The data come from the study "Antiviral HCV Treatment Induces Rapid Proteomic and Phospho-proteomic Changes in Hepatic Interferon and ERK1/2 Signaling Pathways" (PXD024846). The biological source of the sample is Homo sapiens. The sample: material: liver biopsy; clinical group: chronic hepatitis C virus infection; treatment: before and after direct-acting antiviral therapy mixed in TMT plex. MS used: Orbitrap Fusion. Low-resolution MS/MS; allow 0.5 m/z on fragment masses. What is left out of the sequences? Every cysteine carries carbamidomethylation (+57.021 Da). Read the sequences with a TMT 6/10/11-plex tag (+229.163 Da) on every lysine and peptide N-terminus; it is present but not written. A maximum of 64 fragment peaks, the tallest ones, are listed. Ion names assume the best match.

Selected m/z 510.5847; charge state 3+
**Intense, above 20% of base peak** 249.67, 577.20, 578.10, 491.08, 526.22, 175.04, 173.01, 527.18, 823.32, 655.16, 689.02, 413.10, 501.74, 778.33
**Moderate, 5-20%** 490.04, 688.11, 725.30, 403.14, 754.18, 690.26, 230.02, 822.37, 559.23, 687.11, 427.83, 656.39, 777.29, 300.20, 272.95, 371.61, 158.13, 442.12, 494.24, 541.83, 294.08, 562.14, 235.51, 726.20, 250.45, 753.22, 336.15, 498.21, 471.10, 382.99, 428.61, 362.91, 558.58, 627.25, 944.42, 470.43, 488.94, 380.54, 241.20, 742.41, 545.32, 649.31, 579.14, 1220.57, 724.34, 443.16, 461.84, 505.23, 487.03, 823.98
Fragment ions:
y1 +R 175.04
y3 +ID 403.14
y4 +S 490.04
y5 +S 577.20
y7 +SI 777.29
b4 753.22
y2-NH3 272.95
y5-H2O 559.23
b2-H3PO4 413.10
b3-H3PO4 526.22
b5-H3PO4 742.41
b5-H3PO4^2 371.61
a4 725.30
Suggested sequence: NS(+79.97)LESISSIDR
Confidence: 0.99
Mods: phosphorylation on S2
Formula: C57[13C]4H106N16[15N]O26P
Monoisotopic mass: 1528.7337 Da
Cleavages seen: 5 of 10
Measured neutral mass: 1528.732 Da
Order not fixed by the main ion series: N1-E4, S5-I6, I9-D10